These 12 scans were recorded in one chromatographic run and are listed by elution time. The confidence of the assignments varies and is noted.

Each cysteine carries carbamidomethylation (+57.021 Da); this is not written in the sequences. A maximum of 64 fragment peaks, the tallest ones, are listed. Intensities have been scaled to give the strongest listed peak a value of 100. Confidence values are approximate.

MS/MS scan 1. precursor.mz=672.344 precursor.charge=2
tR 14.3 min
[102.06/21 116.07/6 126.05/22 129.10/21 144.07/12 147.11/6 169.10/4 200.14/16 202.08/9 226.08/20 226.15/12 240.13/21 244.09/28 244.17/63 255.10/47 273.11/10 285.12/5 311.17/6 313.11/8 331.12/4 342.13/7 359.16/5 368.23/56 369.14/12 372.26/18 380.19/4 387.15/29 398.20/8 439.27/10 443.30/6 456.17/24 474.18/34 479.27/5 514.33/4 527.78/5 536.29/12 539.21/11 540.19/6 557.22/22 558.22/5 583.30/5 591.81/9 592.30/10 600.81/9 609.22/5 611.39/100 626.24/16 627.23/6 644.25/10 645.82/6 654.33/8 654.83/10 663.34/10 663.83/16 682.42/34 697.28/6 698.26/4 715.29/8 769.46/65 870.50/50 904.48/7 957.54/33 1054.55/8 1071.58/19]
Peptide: not identified

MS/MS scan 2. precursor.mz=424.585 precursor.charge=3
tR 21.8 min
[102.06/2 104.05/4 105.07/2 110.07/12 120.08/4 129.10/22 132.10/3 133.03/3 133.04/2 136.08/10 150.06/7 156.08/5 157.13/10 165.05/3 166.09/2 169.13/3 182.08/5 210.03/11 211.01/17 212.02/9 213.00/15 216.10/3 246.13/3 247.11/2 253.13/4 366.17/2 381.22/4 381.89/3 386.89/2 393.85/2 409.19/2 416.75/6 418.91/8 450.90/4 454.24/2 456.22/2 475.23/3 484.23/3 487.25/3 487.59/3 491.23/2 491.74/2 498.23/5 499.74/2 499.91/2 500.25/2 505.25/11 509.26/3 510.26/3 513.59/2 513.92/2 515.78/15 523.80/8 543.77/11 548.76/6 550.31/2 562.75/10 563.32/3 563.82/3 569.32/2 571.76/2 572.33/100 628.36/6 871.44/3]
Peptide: KPVDRVTRSTL
P(correct): 90%
Chemical formula: C54H98N18O17
Calculated mass: 1270.7357 Da
Intensity explained: 32%
Backbone bonds with an ion: 4 of 10
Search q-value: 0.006
Organism: Homo sapiens
Peak annotations: 132.10 y1 +L, 416.75 y7²⁺, 523.80 y9²⁺ +VD, 572.33 y10²⁺ +P, 381.89 y10³⁺, 563.32 y10-H2O²⁺, 563.82 y10-NH3²⁺, 105.07 b2-NH3²⁺, 418.91 prec-NH3³⁺

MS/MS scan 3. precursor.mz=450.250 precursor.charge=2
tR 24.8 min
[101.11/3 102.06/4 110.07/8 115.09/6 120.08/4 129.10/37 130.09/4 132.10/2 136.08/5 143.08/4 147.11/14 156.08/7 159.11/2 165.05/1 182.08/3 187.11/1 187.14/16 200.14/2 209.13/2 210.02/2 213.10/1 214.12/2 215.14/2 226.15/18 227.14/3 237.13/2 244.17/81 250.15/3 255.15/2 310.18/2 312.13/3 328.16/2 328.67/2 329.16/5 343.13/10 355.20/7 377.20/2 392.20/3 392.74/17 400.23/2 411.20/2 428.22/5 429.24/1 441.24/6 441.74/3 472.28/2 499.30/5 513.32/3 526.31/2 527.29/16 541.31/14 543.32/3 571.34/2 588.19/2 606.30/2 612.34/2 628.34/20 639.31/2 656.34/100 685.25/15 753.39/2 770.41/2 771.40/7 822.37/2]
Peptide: unknown

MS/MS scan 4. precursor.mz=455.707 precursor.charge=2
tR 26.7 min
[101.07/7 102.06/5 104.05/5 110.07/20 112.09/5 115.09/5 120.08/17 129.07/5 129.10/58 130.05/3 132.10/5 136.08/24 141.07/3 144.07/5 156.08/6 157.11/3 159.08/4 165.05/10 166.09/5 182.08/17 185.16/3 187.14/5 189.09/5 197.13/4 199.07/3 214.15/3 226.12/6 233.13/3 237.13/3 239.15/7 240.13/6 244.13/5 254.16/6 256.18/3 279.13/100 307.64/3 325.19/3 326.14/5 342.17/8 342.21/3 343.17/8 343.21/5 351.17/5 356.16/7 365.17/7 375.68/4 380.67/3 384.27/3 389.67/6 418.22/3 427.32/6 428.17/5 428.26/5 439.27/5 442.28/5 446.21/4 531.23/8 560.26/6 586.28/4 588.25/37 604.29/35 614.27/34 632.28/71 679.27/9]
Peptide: ADRMGTPY
P(correct): 75%
Not ruled out: other (prob. 25%)
Peak annotations: 182.08 y1 +Y, 279.13 y2 +P, 343.17 b3 +ADR, 531.23 b5 +MG, 632.28 b6 +T, 365.17 b7²⁺ +P, 326.14 b3-NH3, 614.27 b6-H2O, 307.64 b6-H2O²⁺, 356.16 b7-H2O²⁺, 159.08 a2, 604.29 a6, 446.21 internal RMGT, 104.05 imm. M, 112.09 imm. R-NH3, 136.08 imm. Y

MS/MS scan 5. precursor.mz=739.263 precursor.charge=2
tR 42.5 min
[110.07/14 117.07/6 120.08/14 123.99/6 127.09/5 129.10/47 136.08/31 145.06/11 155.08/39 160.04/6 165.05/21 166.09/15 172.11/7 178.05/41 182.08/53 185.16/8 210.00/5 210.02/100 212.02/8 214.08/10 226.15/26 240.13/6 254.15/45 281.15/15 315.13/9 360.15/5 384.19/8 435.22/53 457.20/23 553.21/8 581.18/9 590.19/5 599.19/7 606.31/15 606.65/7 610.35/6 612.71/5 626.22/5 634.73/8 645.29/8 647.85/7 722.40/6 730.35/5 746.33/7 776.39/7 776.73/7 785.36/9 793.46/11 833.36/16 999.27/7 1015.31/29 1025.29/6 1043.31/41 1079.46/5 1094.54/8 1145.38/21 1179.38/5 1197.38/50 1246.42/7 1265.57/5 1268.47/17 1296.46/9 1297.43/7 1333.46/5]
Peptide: no peptide assigned

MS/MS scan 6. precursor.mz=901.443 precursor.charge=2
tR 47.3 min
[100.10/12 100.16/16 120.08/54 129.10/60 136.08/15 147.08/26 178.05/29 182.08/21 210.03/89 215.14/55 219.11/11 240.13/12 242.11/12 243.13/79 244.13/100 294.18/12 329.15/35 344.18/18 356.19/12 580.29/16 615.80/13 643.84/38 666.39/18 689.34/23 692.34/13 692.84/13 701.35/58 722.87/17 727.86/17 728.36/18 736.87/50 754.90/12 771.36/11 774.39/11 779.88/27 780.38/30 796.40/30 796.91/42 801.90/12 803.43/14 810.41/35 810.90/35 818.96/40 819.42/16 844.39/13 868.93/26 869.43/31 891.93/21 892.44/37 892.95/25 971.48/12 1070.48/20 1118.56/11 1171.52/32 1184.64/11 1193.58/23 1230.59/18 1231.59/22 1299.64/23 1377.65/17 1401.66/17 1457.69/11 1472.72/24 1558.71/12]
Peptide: unknown

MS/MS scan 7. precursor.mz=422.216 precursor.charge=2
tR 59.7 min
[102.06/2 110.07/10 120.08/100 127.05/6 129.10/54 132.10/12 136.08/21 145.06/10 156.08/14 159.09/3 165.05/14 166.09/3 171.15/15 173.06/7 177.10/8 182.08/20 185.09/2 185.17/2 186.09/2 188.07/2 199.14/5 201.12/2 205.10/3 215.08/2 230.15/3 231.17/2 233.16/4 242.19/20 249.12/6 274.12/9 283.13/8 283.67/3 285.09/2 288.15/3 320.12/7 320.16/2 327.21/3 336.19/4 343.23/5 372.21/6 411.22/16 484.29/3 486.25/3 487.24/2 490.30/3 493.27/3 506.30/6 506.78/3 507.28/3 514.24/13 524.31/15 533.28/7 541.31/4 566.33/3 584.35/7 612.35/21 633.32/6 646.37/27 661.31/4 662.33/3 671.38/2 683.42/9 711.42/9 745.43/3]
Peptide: DGFLKTY
P(correct): 85%
Not ruled out: other (prob. 15%)
Chemical formula: C40H58N8O12
Calculated mass: 842.4174 Da
Intensity explained: 39%
Backbone bonds with an ion: 5 of 6
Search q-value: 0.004
Organism: Homo sapiens
Peak annotations: 182.08 y1 +Y, 283.13 y2 +T, 411.22 y3 +K, 524.31 y4 +L, 671.38 y5 +F, 336.19 y5²⁺, 173.06 b2 +DG, 320.12 b3 +F, 506.30 y4-H2O, 507.28 y4-NH3, 145.06 a2, 343.23 internal LKT, 490.30 internal FLKT, 120.08 imm. F, 136.08 imm. Y

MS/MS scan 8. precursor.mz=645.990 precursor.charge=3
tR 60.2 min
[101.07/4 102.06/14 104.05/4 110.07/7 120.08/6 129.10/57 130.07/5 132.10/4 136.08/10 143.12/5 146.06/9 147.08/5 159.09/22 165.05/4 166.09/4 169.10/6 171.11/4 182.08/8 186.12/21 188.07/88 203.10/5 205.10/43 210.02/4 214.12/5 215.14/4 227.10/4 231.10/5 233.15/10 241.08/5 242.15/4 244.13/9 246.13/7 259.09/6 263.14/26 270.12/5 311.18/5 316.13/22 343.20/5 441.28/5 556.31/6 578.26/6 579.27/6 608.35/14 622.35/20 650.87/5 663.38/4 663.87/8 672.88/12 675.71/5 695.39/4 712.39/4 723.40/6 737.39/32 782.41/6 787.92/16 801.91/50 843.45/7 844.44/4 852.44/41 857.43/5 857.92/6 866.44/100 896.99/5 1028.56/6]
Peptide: GPRPTVERGPPVTEEEW
P(correct): 90%
Chemical formula: C85H130N24O28
Calculated mass: 1934.9486 Da
Intensity explained: 44%
Backbone bonds with an ion: 7 of 16
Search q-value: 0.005
Organism: Homo sapiens
Peak annotations: 205.10 y1 +W, 311.18 b3 +GPR, 608.35 b6 +PTV, 737.39 b7 +E, 622.35 b12²⁺, 672.88 b13²⁺ +T, 801.91 b15²⁺ +EE, 866.44 b16²⁺ +E, 316.13 y2-H2O, 663.87 b13-H2O²⁺, 857.43 b16-H2O²⁺, 857.92 b16-NH3²⁺, 203.10 internal TE-CO, 231.10 internal TE, 241.08 internal EE-H2O, 259.09 internal EE, 102.06 imm. E, 159.09 imm. W

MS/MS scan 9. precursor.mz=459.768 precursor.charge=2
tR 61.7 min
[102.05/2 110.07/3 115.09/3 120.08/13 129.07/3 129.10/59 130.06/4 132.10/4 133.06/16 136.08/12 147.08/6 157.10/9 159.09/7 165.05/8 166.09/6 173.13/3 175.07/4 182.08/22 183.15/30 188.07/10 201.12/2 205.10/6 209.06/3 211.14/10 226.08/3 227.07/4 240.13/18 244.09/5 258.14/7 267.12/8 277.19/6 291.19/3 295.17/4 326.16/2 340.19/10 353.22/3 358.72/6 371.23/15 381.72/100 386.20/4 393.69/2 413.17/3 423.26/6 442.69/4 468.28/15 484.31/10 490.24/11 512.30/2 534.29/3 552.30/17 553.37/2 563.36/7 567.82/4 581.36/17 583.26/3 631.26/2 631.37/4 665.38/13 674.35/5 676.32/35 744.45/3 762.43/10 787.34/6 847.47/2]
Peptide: GVPIEKIY
P(correct): 98%
Chemical formula: C44H71N9O12
Calculated mass: 917.5222 Da
Intensity explained: 62%
Backbone bonds with an ion: 6 of 7
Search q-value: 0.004
Organism: Homo sapiens
Peak annotations: 182.08 y1 +Y, 295.17 y2 +I, 423.26 y3 +K, 552.30 y4 +E, 665.38 y5 +I, 762.43 y6 +P, 381.72 y6²⁺, 157.10 b2 +GV, 534.29 y4-H2O, 129.10 a2, 183.15 internal PI-CO, 211.14 internal PI, 240.13 internal EK-H2O, 258.14 internal EK, 340.19 internal PIE, 353.22 internal IEK-H2O, 371.23 internal IEK, 468.28 internal PIEK, 484.31 internal IEKI, 581.36 internal PIEKI, 102.05 imm. E, 136.08 imm. Y

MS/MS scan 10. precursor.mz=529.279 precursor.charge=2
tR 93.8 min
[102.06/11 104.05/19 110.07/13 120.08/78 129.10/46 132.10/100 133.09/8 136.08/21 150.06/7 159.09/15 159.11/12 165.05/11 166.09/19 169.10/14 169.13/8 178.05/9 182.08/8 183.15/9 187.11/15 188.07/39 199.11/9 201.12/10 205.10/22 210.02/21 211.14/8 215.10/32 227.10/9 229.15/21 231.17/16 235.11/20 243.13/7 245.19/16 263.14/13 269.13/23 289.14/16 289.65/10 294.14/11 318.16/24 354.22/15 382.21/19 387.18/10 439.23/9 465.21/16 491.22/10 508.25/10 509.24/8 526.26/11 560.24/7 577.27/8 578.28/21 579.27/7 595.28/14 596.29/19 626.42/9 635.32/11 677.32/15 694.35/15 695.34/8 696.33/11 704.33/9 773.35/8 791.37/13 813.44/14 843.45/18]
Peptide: none found

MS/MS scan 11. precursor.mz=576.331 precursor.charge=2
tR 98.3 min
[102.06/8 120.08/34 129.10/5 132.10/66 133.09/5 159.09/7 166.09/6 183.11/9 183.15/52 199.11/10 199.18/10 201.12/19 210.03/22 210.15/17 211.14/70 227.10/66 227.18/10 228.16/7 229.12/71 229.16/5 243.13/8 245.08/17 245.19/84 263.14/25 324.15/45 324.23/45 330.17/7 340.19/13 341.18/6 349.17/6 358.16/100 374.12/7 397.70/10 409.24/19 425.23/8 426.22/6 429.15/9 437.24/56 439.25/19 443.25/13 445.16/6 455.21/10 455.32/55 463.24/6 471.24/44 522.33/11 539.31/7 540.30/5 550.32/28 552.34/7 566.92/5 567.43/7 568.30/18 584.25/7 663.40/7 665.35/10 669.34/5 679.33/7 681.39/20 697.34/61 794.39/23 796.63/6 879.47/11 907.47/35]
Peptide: LDELPEPLLL
P(correct): 99%
Chemical formula: C54H90N10O17
Calculated mass: 1150.6485 Da
Intensity explained: 76%
Backbone bonds with an ion: 8 of 9
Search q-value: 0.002
Organism: Homo sapiens
Peak annotations: 132.10 y1 +L, 245.19 y2 +L, 455.32 y4 +PL, 229.12 b2 +LD, 358.16 b3 +E, 471.24 b4 +L, 568.30 b5 +P, 697.34 b6 +E, 794.39 b7 +P, 907.47 b8 +L, 227.18 y2-H2O, 679.33 b6-H2O, 201.12 a2, 330.17 a3, 443.25 a4, 540.30 a5, 669.34 a6, 879.47 a8, 183.15 internal LP-CO, 199.11 internal PE-CO, 211.14 internal LP, 227.10 internal PE, 243.13 internal EL, 245.08 internal DE, 324.15 internal PEP, 324.23 internal PLL, 340.19 internal ELP, 437.24 internal LPEP, 455.21 internal DELP, 550.32 internal PEPLL, 102.06 imm. E

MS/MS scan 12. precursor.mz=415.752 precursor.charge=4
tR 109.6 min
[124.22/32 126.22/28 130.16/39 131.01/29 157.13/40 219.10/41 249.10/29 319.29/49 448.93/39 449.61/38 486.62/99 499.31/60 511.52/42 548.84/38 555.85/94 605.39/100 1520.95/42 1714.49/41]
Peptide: none found

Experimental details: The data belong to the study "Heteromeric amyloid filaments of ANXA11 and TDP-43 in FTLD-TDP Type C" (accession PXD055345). The sample was sourced from Homo sapiens. Sarkosyl-insoluble filaments were extracted from cortex of individuals with FTLD-TDP Type C and analysed by chymotryptic peptide mass spectrometry. The aim was to identify the proteins that make up the filaments, including ANXA11 together with TDP-43. Runs are STAGE-tip peptide fractions from two individuals. Conditions of this sample: material: prefrontal cortex, sarkosyl-insoluble filament extract; clinical group: FTLD-TDP type C; extract: sarkosyl-insoluble, chymotrypsin digest; fraction: 2. Enzyme used for proteolysis: chymotrypsin. Fragment spectra were generated by HCD and measured on Q Exactive Plus.